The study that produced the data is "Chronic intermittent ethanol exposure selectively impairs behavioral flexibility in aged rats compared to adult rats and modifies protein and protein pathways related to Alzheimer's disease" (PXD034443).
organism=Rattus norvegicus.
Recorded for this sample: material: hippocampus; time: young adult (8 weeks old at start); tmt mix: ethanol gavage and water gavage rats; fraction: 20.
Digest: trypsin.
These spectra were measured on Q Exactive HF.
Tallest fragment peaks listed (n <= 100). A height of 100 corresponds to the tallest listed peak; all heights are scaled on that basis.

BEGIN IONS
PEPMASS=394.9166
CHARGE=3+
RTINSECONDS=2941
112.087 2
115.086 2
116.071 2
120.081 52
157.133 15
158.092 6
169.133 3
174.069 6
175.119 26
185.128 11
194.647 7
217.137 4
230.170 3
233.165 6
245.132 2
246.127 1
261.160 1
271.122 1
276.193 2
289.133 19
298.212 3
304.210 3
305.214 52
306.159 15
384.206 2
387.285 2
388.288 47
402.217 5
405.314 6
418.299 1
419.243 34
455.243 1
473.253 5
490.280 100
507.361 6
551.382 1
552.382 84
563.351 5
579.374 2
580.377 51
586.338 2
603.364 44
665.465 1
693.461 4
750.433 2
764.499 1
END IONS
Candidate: K[TMTpro]FLALMR (95%)
Modified residues: a TMTpro tag on K1; Chemical formula: C49[13C]7H96N12[15N]2O11S; Theoretical neutral mass: 1181.7279 Da; Precursor error: +0.0 ppm; Share of listed intensity explained: 86%
Peak annotations: imm R-NH3 at 112.09 | imm F at 120.08 | int(LA-CO) at 157.13 | y1-NH3 at 158.09 | y1 at 175.12 | int(LA) at 185.13 | int(LM-CO) at 217.14 | int(FL-CO) at 233.17 | int(LM) at 245.13 | int(FL) at 261.16 | y2-NH3 at 289.13 | int(LAL) at 298.21 | intact tag at 305.21 | y2 at 306.16 | y3-NH3 at 402.22 | a1 at 405.31 | y3 at 419.24 | y4-NH3 at 473.25 | y4 at 490.28 | a2 at 552.38 | b2-NH3 at 563.35 | b2 at 580.38 | y5-NH3 at 586.34 | y5 at 603.36 | a3 at 665.47 | b3 at 693.46 | y6 at 750.43 | b4 at 764.50